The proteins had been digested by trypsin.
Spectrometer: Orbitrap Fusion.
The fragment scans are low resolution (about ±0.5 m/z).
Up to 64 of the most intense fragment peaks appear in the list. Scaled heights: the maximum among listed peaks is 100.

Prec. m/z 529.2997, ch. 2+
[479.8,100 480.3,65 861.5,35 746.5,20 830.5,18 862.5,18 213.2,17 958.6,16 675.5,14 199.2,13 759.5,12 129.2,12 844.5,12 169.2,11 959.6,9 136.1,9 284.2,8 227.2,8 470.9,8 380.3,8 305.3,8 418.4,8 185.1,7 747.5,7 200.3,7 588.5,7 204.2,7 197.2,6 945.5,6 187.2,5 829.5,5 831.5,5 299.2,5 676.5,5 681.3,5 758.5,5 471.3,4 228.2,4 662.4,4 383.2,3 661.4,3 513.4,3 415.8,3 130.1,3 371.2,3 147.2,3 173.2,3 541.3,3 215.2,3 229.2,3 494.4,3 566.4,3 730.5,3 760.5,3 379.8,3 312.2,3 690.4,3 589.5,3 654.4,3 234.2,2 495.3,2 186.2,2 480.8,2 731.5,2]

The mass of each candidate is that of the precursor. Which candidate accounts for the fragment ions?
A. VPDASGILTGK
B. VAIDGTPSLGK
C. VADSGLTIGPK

(A)
Compare the matched b and y ions: 13 for A, 6 for B and 3 for C.

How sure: 99%
What each peak is: 147.2 -> y1+, 204.2 -> y2+, 305.3 -> y3+, 418.4 -> y4+, 588.5 -> y6+, 675.5 -> y7+, 746.5 -> y8+, 861.5 -> y9+, 958.6 -> y10+, 479.8 -> y10++, 197.2 -> b2+, 312.2 -> b3+, 383.2 -> b4+, 129.2 -> y1-H2O+, 187.2 -> y2-NH3+, 513.4 -> y5-H2O+, 844.5 -> y9-NH3+, 470.9 -> y10-H2O++, 169.2 -> a2+, 284.2 -> a3+, 589.5 -> y6+ 13C, 676.5 -> y7+ 13C, 747.5 -> y8+ 13C, 862.5 -> y9+ 13C, 959.6 -> y10+ 13C